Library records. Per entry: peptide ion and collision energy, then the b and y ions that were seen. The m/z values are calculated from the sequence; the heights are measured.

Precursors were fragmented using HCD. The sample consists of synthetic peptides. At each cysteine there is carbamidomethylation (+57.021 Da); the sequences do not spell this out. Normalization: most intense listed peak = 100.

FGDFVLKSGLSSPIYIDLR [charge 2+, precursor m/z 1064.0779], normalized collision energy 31
175.1190	4	y1
288.2030	15	y2
320.1241	9	b3
403.2299	3	y3
467.1925	6	b4
566.2609	9	b5
679.3450	6	b6
724.9090	3	y13²⁺
781.4510	4	y14²⁺
807.4399	1	b7
830.9852	1	y15²⁺
889.5142	6	y7
894.4720	5	b8
976.5462	4	y8
1063.5782	7	y9
1064.5775	100	b10
1176.6624	1	y10
1233.6837	12	y11
1320.7158	18	y12
1448.7784	8	b14
1561.8948	3	y14

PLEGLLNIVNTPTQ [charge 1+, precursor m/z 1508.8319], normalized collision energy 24
345.1768	3	y3
446.2245	1	y4
510.2922	2	b5
560.2675	1	y5
623.3763	4	b6
659.3359	2	y6
737.4192	8	b7
772.4199	3	y7
850.5033	34	b8
886.4629	8	y8
949.5717	39	b9
999.5469	3	y9
1063.6146	20	b10
1164.6624	100	b11
1169.6525	4	y11
1298.6951	2	y12
1362.7627	10	b13

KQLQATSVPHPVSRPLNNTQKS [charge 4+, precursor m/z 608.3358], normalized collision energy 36
106.0499	26	y1
234.1448	70	y2
257.1608	26	b2
362.2034	9	y3
370.2449	13	b3
447.5809	9	y12³⁺
451.2405	4	y8²⁺
493.2672	9	y13³⁺
498.3035	9	b4
525.6181	13	y14³⁺
545.8038	26	b10²⁺
569.3406	9	b5
572.8071	4	y10²⁺
622.3413	4	y11²⁺
656.6973	13	b18³⁺
670.3882	9	b6
670.8677	100	y12²⁺
690.3799	13	b19³⁺
733.0660	9	b20³⁺
739.3972	35	y13²⁺
757.4203	26	b7
787.9235	35	y14²⁺
837.4577	4	y15²⁺
856.4887	43	b8
901.4738	4	y8
931.4976	9	y17²⁺
953.5414	9	b9
967.0161	13	y18²⁺
1090.6003	4	b10
1340.7281	4	y12

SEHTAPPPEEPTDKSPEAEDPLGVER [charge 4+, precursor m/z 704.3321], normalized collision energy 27
175.1190	4	y1
304.1616	6	y2
312.1428	32	b6²⁺
335.6978	71	y6²⁺
354.1408	4	b3
360.6692	62	b7²⁺
393.2112	15	y7²⁺
403.2299	5	y3
409.1956	18	b8²⁺
455.1885	6	b4
457.7325	1	y8²⁺
460.2514	49	y4
473.7169	22	b9²⁺
493.2511	4	y9²⁺
526.2256	41	b5
538.2382	20	b10²⁺
573.3355	18	y5
580.6198	36	y16³⁺
606.2988	5	y11²⁺
623.2784	32	b6
637.2884	1	b12²⁺
649.8148	2	y12²⁺
670.3882	100	y6
698.9990	4	y19³⁺
713.8622	3	y13²⁺
720.3311	17	b7
731.3500	5	y20³⁺
747.9976	1	b21³⁺
758.8494	1	b14²⁺
763.7009	5	y21³⁺
771.3757	4	y14²⁺
785.4152	27	y7
802.3654	5	b15²⁺
821.8996	8	y15²⁺
870.4260	91	y16²⁺
914.4578	9	y8
915.4130	13	b17²⁺
934.9473	12	y17²⁺
946.4265	17	b9
950.9316	8	b18²⁺
985.4949	7	y9
999.4686	10	y18²⁺
1015.4529	5	b19²⁺
1047.9949	20	y19²⁺
1072.9664	20	b20²⁺
1075.4691	25	b10
1096.5214	1	y20²⁺
1114.5375	2	y10
1211.5902	10	y11
1298.6223	4	y12
1299.6195	3	y24²⁺

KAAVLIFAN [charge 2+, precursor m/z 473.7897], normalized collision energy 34
133.0608	100	y1
200.1394	2	b2
204.0979	35	y2
271.1765	6	b3
351.1663	9	y3
370.2449	13	b4
407.7629	2	b8²⁺
464.2504	1	y4
483.3289	29	b5
596.4130	54	b6
743.4814	22	b7
814.5186	8	b8

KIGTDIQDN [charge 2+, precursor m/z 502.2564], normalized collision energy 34
133.0608	100	y1
242.1863	10	b2
248.0877	60	y2
299.2078	5	b3
314.6869	1	b6²⁺
376.1463	11	y3
378.7162	1	b7²⁺
400.2554	7	b4
515.2824	66	b5
628.3665	50	b6
756.4250	22	b7
871.4520	27	b8

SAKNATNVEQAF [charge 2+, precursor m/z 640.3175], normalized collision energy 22
159.0764	3	b2
166.0863	28	y1
237.1234	47	y2
287.1714	4	b3
344.1747	1	b7²⁺
365.1819	22	y3
393.7089	7	b8²⁺
401.2143	3	b4
458.2302	21	b9²⁺
472.2514	15	b5
494.2245	19	y4
522.2595	76	b10²⁺
557.7780	100	b11²⁺
561.2829	3	y10²⁺
573.2991	16	b6
593.2930	7	y5
687.3420	16	b7
707.3359	7	y6
786.4105	43	b8
808.3835	6	y7
879.4207	2	y8
915.4531	39	b9
993.4636	3	y9
1043.5116	41	b10
1114.5487	16	b11
1121.5586	3	y10

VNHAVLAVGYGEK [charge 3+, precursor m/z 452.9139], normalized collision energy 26
147.1128	4	y1
248.6237	2	y4²⁺
261.1452	1	b5²⁺
276.1554	2	y2
277.1345	2	y5²⁺
317.6872	2	b6²⁺
326.6687	13	y6²⁺
333.1768	18	y3
351.1775	4	b3
353.2057	5	b7²⁺
362.1872	1	y7²⁺
422.2146	17	b4
496.2402	15	y4
521.2831	31	b5
553.2617	100	y5
629.3329	1	y12²⁺
634.3671	17	b6
652.3301	33	y6
705.4042	36	b7
723.3672	21	y7
836.4512	2	y8

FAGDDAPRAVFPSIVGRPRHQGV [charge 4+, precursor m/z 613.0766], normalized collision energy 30
219.1128	11	b2
625.0271	2	y17³⁺
648.7061	8	y18³⁺
651.8731	3	y12²⁺
687.0485	9	y19³⁺
725.4073	6	y13²⁺
744.3979	100	y21³⁺
768.0770	53	y22³⁺

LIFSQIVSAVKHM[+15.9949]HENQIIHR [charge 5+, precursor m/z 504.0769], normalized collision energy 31
156.5926	2	y2²⁺
175.1190	50	y1
227.1754	60	b2
312.1779	26	y2
374.2438	13	b3
390.7274	5	y6²⁺
425.2619	51	y3
455.2487	5	y7²⁺
461.2758	6	b4
486.9176	10	y11³⁺
519.9404	12	y12³⁺
523.7781	10	y8²⁺
538.3460	22	y4
543.6194	21	y13³⁺
572.6301	100	y14³⁺
589.3344	27	b5
597.2958	28	y9²⁺
605.6530	61	y15³⁺
643.3476	30	y16³⁺
665.8253	32	y10²⁺
686.0338	6	y17³⁺
702.4185	18	b6
715.0445	18	y18³⁺
729.8728	22	y11²⁺
779.4070	17	y12²⁺
780.4475	34	y6
814.9255	16	y13²⁺
858.4415	56	y14²⁺
907.9758	36	y15²⁺
909.4901	25	y7
1046.5490	14	y8

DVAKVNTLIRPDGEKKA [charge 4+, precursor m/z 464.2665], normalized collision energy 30
215.1026	18	b2
218.1499	18	y2
266.6581	5	y5²⁺
346.2449	8	y3
376.2242	2	y10³⁺
450.7485	4	y8²⁺
507.2906	38	y9²⁺
513.3031	3	b5
523.6422	23	y14³⁺
532.3090	6	y5
547.3212	100	y15³⁺
555.8351	1	b10²⁺
563.8326	16	y10²⁺
580.3440	4	y16³⁺
614.3564	12	y11²⁺
627.3461	7	b6
661.8750	2	b12²⁺
671.3779	22	y12²⁺
720.9121	43	y13²⁺
728.3937	3	b7
744.3887	3	y7
784.9596	1	y14²⁺

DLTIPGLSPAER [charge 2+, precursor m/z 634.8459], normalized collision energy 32
175.1190	2	y1
229.1183	12	b2
330.1660	24	b3
413.7245	15	y8²⁺
470.2665	1	y9²⁺
472.2514	3	y4
559.2834	5	y5
672.3675	1	y6
729.3890	5	y7
826.4418	100	y8
939.5258	2	y9
1040.5735	2	y10